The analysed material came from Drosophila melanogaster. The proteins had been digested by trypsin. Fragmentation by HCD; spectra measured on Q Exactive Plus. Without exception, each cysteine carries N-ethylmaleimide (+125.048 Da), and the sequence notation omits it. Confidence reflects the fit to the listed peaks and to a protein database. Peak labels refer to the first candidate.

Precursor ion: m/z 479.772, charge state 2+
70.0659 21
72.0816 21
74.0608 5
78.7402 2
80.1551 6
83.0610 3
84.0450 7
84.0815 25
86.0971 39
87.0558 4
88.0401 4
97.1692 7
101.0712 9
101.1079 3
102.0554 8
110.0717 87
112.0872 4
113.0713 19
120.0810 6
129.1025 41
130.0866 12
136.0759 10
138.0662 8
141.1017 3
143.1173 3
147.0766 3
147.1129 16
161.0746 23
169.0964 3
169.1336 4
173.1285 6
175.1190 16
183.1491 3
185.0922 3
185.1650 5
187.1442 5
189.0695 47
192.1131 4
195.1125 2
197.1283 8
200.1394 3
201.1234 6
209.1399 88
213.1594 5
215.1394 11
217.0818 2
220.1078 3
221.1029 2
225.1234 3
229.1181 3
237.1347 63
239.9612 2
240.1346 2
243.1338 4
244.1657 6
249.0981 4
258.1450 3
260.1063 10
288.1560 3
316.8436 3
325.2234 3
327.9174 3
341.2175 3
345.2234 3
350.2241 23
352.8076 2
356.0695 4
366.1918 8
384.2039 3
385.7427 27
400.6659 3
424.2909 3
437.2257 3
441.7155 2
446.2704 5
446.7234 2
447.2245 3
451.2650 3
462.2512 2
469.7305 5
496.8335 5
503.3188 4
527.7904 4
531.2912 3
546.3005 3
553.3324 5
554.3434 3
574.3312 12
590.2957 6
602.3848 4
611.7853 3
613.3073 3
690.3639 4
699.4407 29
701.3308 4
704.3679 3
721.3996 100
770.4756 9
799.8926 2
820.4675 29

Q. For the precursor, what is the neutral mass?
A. 957.529 Da, found by subtracting 1.00728 from the m/z and multiplying the difference by 2.

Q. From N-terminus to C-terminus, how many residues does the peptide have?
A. The peptide is 9 residues long.

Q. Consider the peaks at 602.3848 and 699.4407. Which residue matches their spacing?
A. Gap: 97.0559 | Match: proline (P) | Residue mass: 97.0528

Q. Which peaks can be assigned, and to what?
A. 189.0695 (b2), 129.1025 (y1-H2O), 699.4407 (y6), 385.7427 (y7^2+), 84.0815 (imm. K-NH3), 161.0746 (a2), 350.2241 (y6^2+), 70.0659 (imm. P), 72.0816 (imm. V), 147.1129 (y1), 130.0866 (y1-NH3), 260.1063 (b3), 770.4756 (y7), 102.0554 (imm. E), 84.0450 (imm. E-H2O), 553.3324 (internal PVKVE), 503.3188 (y4), 602.3848 (y5), 258.1450 (y2-H2O), 101.1079 (imm. K), 341.2175 (y6-H2O^2+), 451.2650 (y8^2+), 325.2234 (internal PVK), 424.2909 (internal PVKV)

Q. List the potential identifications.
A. GMAPVKVEK (99%)

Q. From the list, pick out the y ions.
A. y1, y4, y5, y6, y7 and y8.

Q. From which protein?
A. Protein slender lobes (sle, Q8INM3), residues 1167 to 1175.

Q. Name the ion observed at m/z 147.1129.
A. The peak at m/z 147.1129 comes from y1, that is, the last residue (K), charge 1+.